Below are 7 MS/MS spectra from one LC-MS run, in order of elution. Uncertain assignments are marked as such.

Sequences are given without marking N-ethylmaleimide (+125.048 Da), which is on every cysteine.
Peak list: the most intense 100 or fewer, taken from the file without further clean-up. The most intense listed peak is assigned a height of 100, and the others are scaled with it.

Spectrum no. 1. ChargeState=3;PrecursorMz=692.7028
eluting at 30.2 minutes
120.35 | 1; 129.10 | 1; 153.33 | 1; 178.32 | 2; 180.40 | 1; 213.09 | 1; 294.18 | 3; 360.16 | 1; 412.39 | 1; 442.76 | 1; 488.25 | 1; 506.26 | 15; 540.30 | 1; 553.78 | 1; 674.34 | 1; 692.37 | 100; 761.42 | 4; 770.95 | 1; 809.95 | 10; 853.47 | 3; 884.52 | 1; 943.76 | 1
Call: EIQSPPPSTSPAPAAATKPTK
Confidence: about even, 60%
Close rivals: other (about even, 40%)
Fragment ions: y1-H2O at 129.10 | y9^2+ at 442.76 | y16^2+ at 761.42 | y17^2+ at 809.95 | y18^2+ at 853.47 | y9 at 884.52

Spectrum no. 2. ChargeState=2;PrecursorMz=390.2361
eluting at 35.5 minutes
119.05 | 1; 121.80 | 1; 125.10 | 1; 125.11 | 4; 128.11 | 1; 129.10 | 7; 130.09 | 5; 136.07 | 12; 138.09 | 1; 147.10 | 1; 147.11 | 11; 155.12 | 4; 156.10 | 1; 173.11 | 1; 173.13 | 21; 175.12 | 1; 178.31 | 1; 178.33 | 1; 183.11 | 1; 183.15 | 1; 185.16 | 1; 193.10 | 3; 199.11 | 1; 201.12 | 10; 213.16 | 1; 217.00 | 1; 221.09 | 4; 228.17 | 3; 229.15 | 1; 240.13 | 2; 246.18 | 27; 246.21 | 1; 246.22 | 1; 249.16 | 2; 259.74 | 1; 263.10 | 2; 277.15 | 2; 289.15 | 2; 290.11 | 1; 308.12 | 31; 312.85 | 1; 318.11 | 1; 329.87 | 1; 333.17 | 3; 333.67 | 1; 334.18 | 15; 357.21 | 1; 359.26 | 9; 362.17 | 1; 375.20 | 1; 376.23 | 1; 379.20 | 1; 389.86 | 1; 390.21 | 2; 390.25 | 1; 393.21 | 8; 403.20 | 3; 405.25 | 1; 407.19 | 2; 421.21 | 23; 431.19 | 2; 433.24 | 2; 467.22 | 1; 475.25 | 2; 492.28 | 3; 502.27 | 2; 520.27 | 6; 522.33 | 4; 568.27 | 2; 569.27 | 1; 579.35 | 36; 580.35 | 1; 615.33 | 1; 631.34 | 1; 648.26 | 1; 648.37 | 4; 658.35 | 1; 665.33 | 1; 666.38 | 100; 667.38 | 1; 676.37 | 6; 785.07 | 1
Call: LSGYIVK
Confidence: almost certain, 98%
Elemental formula: C37H62N8O10
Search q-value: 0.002
Residues the ladder does not order: none
Fragment ions: y1-H2O at 129.10 | y1-NH3 at 130.09 | Y immonium at 136.07 | y1 at 147.11 | a2 at 173.13 | b2-H2O at 183.11 | int IV-CO at 185.16 | int GY-CO at 193.10 | b2 at 201.12 | int IV at 213.16 | int GY at 221.09 | y2-H2O at 228.17 | y2-NH3 at 229.15 | b3-H2O at 240.13 | y2 at 246.18 | int YI-CO at 249.16 | int YI at 277.15 | int SGY-H2O at 290.11 | int SGY at 308.12 | int GYI at 334.18 | y3 at 359.26 | a4 at 393.21 | b4-H2O at 403.20 | b4 at 421.21 | int GYIV at 433.24 | y4 at 522.33 | y5 at 579.35 | y5 iso1 at 580.35 | y6-H2O at 648.37 | y6 at 666.38 | y6 iso1 at 667.38

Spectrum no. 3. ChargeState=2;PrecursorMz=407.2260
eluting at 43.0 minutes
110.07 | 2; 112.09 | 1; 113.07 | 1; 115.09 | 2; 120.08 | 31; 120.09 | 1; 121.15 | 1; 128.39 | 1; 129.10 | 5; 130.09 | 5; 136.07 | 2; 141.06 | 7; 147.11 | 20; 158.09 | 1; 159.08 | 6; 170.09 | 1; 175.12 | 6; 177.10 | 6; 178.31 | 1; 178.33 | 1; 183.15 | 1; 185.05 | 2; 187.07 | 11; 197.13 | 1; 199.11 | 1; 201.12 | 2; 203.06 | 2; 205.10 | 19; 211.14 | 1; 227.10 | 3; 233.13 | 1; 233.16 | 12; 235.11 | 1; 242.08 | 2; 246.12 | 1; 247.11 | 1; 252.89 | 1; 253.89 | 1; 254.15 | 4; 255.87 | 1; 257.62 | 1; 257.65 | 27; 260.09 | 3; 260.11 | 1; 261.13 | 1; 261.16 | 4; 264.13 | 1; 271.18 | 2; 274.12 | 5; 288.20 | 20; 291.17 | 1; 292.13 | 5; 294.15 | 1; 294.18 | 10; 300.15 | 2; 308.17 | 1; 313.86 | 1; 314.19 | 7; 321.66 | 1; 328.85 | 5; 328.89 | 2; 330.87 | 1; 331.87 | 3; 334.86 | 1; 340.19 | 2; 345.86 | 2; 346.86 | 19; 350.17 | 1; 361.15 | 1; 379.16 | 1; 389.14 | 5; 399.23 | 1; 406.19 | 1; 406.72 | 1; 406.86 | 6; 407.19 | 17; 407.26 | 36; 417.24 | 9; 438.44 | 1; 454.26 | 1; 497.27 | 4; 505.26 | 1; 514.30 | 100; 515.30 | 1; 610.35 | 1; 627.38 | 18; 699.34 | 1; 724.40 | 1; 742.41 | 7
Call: ADLPELR
Confidence: highly likely, 90%
Elemental formula: C35H60N10O12
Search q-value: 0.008
Residues the ladder does not order: none
Fragment ions: R-NH3 immonium at 112.09 | y1-NH3 at 158.09 | a2 at 159.08 | y1 at 175.12 | int LP-CO at 183.15 | b2 at 187.07 | int PE-CO at 199.11 | int LP at 211.14 | int PE at 227.10 | y4^2+ at 257.65 | y2-NH3 at 271.18 | y2 at 288.20 | b3 at 300.15 | y5^2+ at 314.19 | int LPE at 340.19 | y3-H2O at 399.23 | y3 at 417.24 | y4-NH3 at 497.27 | y4 at 514.30 | y4 iso1 at 515.30 | y5-NH3 at 610.35 | y5 at 627.38 | y6-H2O at 724.40 | y6 at 742.41

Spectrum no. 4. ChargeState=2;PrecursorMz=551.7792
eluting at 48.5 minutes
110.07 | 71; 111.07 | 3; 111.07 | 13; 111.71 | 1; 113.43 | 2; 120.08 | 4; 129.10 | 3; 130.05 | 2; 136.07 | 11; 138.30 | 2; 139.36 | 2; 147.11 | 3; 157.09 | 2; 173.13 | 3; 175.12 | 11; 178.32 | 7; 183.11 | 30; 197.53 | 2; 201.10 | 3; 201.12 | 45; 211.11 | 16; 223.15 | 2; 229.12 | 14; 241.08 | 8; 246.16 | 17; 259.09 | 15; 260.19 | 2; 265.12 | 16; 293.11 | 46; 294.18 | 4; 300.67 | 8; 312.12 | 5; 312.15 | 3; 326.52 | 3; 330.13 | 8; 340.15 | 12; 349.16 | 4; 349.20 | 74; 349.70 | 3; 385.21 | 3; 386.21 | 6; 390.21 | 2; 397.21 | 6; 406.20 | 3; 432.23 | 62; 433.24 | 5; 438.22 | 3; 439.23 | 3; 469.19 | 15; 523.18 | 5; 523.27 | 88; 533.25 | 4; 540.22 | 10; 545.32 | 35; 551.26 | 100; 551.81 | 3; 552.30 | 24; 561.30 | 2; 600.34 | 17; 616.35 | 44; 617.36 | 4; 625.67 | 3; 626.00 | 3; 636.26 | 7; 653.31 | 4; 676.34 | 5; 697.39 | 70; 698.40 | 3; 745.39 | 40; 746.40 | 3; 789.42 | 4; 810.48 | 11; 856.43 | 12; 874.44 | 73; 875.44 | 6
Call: EVEEAIWAR
Confidence: almost certain, 99%
Elemental formula: C49H75N13O16
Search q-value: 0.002
Residues the ladder does not order: E1-V2
Fragment ions: y1 at 175.12 | a2 at 201.12 | b2-H2O at 211.11 | b2 at 229.12 | int EE-H2O at 241.08 | y2 at 246.16 | int EE at 259.09 | int EEA-H2O at 312.12 | int EEA at 330.13 | b3-H2O at 340.15 | y3 at 432.23 | y3 iso1 at 433.24 | b4-H2O at 469.19 | b5-H2O at 540.22 | y4 at 545.32 | y5 at 616.35 | y5 iso1 at 617.36 | b6-H2O at 653.31 | y6 at 745.39 | y6 iso1 at 746.40 | y7-H2O at 856.43 | y7 at 874.44 | y7 iso1 at 875.44

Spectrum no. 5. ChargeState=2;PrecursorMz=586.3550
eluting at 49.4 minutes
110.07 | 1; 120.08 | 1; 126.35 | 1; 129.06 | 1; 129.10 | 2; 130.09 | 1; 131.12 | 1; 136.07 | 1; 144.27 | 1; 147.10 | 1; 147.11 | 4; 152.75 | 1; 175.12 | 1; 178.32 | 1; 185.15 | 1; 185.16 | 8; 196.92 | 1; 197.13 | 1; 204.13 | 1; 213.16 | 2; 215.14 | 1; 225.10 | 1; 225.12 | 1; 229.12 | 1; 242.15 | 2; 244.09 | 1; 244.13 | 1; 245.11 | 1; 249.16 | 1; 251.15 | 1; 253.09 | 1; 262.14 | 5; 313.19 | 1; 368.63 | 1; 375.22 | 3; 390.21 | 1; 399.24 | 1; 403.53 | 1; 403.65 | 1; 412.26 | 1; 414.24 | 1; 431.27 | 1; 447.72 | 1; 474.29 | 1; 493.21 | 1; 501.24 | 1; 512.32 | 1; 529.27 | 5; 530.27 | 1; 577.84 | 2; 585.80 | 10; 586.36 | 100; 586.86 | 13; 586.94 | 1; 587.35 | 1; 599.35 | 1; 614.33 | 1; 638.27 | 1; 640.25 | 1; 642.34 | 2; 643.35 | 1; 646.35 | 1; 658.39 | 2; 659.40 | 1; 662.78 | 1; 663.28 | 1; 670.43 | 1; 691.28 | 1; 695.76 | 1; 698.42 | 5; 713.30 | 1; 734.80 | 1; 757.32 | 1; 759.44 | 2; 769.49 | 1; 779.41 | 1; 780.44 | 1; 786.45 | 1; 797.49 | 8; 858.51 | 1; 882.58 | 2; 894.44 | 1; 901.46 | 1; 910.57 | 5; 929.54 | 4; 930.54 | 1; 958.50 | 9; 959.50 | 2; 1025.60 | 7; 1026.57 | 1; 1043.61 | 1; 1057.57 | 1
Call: RLLESVVLDK
Confidence: highly likely, 95%
Elemental formula: C52H94N14O16
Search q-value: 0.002
Residues the ladder does not order: R1-E4
Fragment ions: y1-H2O at 129.10 | y1-NH3 at 130.09 | y1 at 147.11 | y2-H2O at 244.13 | y2-NH3 at 245.11 | y2 at 262.14 | y3 at 375.22 | b7^2+ at 399.24 | y4 at 474.29 | b4 at 512.32 | precursor-NH3^2+ at 577.84 | precursor^2+ at 586.36 | precursor^2+ iso1 at 586.86 | b5 at 599.35 | y6-NH3 at 643.35 | a6 at 670.43 | b6 at 698.42 | a7 at 769.49 | b7 at 797.49 | a8 at 882.58 | b8 at 910.57 | b9 at 1025.60

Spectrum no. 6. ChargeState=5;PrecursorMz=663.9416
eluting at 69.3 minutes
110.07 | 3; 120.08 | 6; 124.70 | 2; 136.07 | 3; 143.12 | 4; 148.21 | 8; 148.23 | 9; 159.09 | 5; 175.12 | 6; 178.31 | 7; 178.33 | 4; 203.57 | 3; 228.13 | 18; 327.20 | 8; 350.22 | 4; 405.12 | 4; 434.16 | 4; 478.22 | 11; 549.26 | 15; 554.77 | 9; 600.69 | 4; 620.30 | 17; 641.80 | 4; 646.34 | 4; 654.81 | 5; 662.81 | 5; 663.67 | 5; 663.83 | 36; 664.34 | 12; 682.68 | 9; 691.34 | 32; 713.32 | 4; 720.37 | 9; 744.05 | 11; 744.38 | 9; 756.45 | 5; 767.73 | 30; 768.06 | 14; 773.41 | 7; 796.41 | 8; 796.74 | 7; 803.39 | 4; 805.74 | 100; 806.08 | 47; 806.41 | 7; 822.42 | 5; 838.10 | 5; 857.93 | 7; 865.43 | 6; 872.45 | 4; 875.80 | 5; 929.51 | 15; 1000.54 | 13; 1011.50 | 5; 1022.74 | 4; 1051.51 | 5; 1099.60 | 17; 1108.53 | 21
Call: SSVRPFEAHPFSISTAPPHLAANPLAAASTDR
Confidence: highly likely, 90%
Elemental formula: C147H227N43O45
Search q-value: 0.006
Residues the ladder does not order: S1-H9, P10-T15, P17-H19, S29-D31
Fragment ions: H immonium at 110.07 | F immonium at 120.08 | y1 at 175.12 | int LAAA at 327.20 | y4 at 478.22 | y5 at 549.26 | y6 at 620.30 | b19^3+ at 682.68 | y7 at 691.34 | b20^3+ at 720.37 | b21^3+ at 744.05 | b21^3+ iso1 at 744.38 | b22^3+ at 767.73 | b22^3+ iso1 at 768.06 | b23^3+ at 805.74 | b23^3+ iso1 at 806.08 | b23^3+ iso2 at 806.41 | b15^2+ at 822.42 | b24^3+ at 838.10 | b16^2+ at 857.93 | b9 at 1011.50

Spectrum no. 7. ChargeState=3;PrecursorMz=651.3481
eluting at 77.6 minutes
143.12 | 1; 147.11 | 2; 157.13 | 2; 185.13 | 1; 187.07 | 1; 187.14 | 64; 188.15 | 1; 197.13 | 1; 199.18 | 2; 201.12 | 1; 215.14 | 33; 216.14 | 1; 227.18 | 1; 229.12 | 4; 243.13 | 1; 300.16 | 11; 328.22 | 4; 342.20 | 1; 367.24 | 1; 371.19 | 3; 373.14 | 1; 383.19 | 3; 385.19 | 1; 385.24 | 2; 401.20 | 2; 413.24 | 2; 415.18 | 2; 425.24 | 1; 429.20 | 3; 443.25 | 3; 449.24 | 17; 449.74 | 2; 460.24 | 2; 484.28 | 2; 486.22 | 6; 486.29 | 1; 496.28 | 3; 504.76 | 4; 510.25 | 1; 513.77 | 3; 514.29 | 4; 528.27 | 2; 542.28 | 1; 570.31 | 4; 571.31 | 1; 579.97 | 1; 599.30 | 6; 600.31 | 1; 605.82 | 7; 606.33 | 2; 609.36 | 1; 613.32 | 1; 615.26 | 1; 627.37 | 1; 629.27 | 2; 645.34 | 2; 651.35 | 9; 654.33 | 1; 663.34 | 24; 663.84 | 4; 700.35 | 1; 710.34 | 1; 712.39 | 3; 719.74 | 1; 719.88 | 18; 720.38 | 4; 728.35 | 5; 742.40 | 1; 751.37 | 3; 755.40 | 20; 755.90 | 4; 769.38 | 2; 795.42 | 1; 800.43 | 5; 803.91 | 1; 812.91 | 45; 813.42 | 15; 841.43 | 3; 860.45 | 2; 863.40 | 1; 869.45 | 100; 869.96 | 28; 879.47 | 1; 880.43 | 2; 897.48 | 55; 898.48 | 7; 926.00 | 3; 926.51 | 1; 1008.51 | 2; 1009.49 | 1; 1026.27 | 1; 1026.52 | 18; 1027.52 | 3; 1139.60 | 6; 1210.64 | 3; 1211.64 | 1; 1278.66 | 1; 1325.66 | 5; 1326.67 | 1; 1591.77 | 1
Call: TLLDAIDAIEPPSRPTDK
Confidence: highly likely, 90%
Elemental formula: C85H142N22O30
Residues the ladder does not order: P12-R14, T16-D17
Fragment ions: y1 at 147.11 | int AI-CO at 157.13 | int AI at 185.13 | int DA at 187.07 | a2 at 187.14 | a2 iso1 at 188.15 | b2-H2O at 197.13 | int LL-CO at 199.18 | int LD-CO at 201.12 | b2 at 215.14 | b2 iso1 at 216.14 | int LL at 227.18 | int LD at 229.12 | int IE at 243.13 | int LDA at 300.16 | b3 at 328.22 | int LLD at 342.20 | int AIDA at 371.19 | int LLDA at 413.24 | int DAID at 415.18 | b4-H2O at 425.24 | int DAIE at 429.20 | b4 at 443.25 | y8^2+ at 449.24 | y8^2+ iso1 at 449.74 | y4 at 460.24 | a5 at 486.29 | b5-H2O at 496.28 | y9-H2O^2+ at 504.76 | y9^2+ at 513.77 | b5 at 514.29 | y10^2+ at 570.31 | y16^3+ at 579.97 | y11^2+ at 605.82 | y11^2+ iso1 at 606.33 | b6-H2O at 609.36 | b6 at 627.37 | precursor-H2O^3+ at 645.34 | precursor^3+ at 651.35 | y12-H2O^2+ at 654.33 | y12^2+ at 663.34 | y12^2+ iso1 at 663.84 | y13^2+ at 719.88 | y13^2+ iso1 at 720.38 | b7 at 742.40 | y14^2+ at 755.40 | y14^2+ iso1 at 755.90 | b15^2+ at 795.42 | y7 at 800.43 | y15-H2O^2+ at 803.91 | y15^2+ at 812.91 | y15^2+ iso1 at 813.42 | y16-H2O^2+ at 860.45 | y16^2+ at 869.45 | y16^2+ iso1 at 869.96 | y8-H2O at 879.47 | y8 at 897.48 | y8 iso1 at 898.48 | y17^2+ at 926.00 | y9-H2O at 1008.51 | y9-NH3 at 1009.49 | y9 at 1026.52 | y9 iso1 at 1027.52 | y10 at 1139.60 | y11 at 1210.64 | y11 iso1 at 1211.64 | y12 at 1325.66 | y12 iso1 at 1326.67

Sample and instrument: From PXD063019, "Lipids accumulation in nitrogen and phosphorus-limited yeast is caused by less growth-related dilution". The study covers Yarrowia lipolytica and Rhodotorula toruloides. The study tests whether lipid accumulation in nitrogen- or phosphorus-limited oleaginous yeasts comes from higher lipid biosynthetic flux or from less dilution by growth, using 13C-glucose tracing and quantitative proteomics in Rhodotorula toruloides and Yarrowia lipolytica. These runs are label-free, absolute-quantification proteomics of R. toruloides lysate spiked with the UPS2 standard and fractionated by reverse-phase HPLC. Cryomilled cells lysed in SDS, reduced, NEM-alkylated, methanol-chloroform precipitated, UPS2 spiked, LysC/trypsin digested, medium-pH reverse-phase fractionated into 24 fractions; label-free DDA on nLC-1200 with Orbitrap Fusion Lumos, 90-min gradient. Sample details: strain: IFO0880; material: cells; method: label-free data-dependent acquisition, Orbitrap Fusion Lumos. Enzyme used for proteolysis: trypsin. The spectra were recorded with HCD fragmentation.